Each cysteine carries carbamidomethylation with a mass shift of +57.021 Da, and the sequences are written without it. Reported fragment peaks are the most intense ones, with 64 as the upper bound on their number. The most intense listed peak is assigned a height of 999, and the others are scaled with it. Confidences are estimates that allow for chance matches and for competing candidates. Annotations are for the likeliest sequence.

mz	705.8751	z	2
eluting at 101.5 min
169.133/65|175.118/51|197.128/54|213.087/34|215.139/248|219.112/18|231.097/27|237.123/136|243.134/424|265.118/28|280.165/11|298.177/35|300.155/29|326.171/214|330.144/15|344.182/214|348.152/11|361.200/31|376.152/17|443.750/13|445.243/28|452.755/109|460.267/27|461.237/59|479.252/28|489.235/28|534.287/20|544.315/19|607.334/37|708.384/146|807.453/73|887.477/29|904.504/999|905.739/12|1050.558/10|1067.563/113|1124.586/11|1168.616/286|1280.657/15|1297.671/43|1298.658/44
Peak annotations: 169.133 internal-PV-CO, 175.118 y1, 197.128 internal-PV, 213.087 internal-ET-H2O, 215.139 a2, 231.097 internal-ET, 237.123 internal-TY-CO, 243.134 b2, 265.118 internal-TY, 280.165 internal-PVT-H2O, 298.177 internal-PVT, 326.171 b3-H2O, 344.182 b3, 361.200 y2, 443.750 y7-H2O++, 445.243 internal-PVTF, 452.755 y7++, 460.267 y3, 461.237 internal-TYPV, 489.235 b4-H2O, 534.287 y8++, 544.315 internal-PVTFV, 607.334 y4, 708.384 y5, 807.453 y6, 887.477 y7-NH3, 904.504 y7, 1050.558 b9, 1067.563 y8, 1168.616 y9
Candidates, best first:
1. IETYPVTFVWR: confident, 99%
Calculated monoisotopic mass: 1409.7343 Da
Backbone bonds with an ion: 9 of 10
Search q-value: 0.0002
Protein match: Vitellogenin (RvY_01073-1, A0A1D1UL42)
Organism: Ramazzottius varieornatus
Measured neutral mass: 1409.736 Da

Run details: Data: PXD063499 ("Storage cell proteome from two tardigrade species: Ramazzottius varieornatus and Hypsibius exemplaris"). Species in the dataset: Ramazzottius varieornatus and Hypsibius exemplaris. The sample: material: storage cells; treatment: starved 48 h. The protein sample was treated with trypsin for digestion. Recorded with HCD fragmentation (instrument: Orbitrap Exploris 480).